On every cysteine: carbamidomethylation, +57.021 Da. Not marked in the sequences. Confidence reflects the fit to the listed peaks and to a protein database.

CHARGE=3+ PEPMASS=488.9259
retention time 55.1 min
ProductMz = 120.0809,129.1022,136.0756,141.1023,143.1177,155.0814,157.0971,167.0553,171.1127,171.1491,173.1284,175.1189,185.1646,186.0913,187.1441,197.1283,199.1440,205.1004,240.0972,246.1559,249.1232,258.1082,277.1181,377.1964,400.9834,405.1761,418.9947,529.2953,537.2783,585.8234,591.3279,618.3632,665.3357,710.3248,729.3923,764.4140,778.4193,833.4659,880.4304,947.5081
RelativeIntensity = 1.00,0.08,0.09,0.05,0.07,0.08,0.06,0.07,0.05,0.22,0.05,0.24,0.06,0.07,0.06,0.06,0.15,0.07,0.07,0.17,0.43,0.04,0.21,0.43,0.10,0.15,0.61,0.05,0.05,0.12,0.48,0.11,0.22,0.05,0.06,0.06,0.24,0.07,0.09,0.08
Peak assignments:
- y(1) +R, 175.1189
- y(2) +A, 246.1559
- y(3) +M, 377.1964
- y(5) +TL, 591.3279
- y(6) +K(gg), 833.4659
- y(7) +N, 947.5081
- b(2) +FE, 277.1181
- b(3) +Q, 405.1761
- y(9)-H2O²⁺, 585.8234
- a(2), 249.1232
- internal-EQ-H2O, 240.0972
- internal-EQ, 258.1082
- imm. F, 120.0809
Peptide call: FEQLNK(gg)TLMAR (99%)
Theoretical neutral mass: 1463.7555 Da
Precursor mass error: +0.3 ppm
Intensity explained: 54%
Cleavages seen: 8 of 10
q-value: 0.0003
Source protein: Signal recognition particle, subunit Srp9 (A0A0F7SJB6)
Species: Phaffia rhodozyma
Stretches of unproven order: F1-E2, T7-L8

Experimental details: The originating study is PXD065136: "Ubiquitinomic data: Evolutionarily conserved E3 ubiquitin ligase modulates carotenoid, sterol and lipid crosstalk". The sample was taken from Phaffia rhodozyma. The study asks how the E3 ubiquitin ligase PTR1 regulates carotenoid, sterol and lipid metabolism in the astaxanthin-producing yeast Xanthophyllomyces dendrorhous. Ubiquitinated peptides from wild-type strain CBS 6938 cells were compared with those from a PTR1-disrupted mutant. Proteins were extracted from 12 h cultures in urea buffer, alkylated with iodoacetamide, digested with trypsin and desalted on C18. K-ε-GG peptides were enriched by antibody. Analysis used nanoLC C18 on a Q Exactive HF-X in positive mode, DDA top20 with HCD. Experimental condition: strain: CBS 6938; material: cells; time: 12 h culture; extract: K-ε-GG ubiquitin remnant peptide enrichment. Protease for the digest: trypsin. How were the spectra acquired? On Q Exactive HF-X, using HCD.